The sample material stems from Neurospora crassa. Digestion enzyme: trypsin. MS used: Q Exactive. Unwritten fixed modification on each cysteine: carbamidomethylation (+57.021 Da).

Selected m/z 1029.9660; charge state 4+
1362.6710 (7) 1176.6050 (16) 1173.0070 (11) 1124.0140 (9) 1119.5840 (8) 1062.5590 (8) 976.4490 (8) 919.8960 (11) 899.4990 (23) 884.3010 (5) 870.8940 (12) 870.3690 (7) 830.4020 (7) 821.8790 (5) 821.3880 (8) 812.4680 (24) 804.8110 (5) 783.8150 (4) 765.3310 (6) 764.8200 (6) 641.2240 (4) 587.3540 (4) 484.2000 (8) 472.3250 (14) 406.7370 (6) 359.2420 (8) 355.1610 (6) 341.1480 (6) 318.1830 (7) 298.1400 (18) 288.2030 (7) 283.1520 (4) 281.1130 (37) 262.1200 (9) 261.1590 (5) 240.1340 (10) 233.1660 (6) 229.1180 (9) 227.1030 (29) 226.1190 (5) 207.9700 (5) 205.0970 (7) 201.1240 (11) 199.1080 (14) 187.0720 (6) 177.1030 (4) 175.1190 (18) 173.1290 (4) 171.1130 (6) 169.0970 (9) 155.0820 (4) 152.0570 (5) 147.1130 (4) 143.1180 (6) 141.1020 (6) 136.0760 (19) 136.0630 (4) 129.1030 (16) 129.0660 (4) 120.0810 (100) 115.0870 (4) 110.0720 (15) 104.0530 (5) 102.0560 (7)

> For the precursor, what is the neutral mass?
M = (m/z − 1.00728) × 4 = 4115.835 Da.

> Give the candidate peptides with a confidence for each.
#1 RGS[Phospho]MEGADLEEFSHLVLYDDIPEAGEGGYSPQDLALR (prob. 0.98)

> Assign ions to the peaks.
- immonium E, 102.0560
- immonium M, 104.0530
- immonium H, 110.0720
- immonium F, 120.0810
- int GA, 129.0660
- immonium Y, 136.0760
- y1, 175.1190
- int EG, 187.0720
- int PE-CO, 199.1080
- int DL-CO, 201.1240
- int PQ, 226.1190
- int PE, 227.1030
- int DL, 229.1180
- b3-H3PO4, 283.1520
- y2, 288.2030
- int PEA, 298.1400
- int PQD, 341.1480
- int PEAG, 355.1610
- y3, 359.2420
- y7++, 406.7370
- y4, 472.3250
- y5, 587.3540
- b14-H2O++, 804.8110
- y7, 812.4680
- y16++, 830.4020
- b15++, 870.3690
- b8, 884.3010
- y8, 899.4990
- b16++, 919.8960
- b17++, 976.4490
- y9, 1062.5590
- y10, 1119.5840
- b20-H3PO4++, 1124.0140
- b20++, 1173.0070
- y11, 1176.6050
- y13, 1362.6710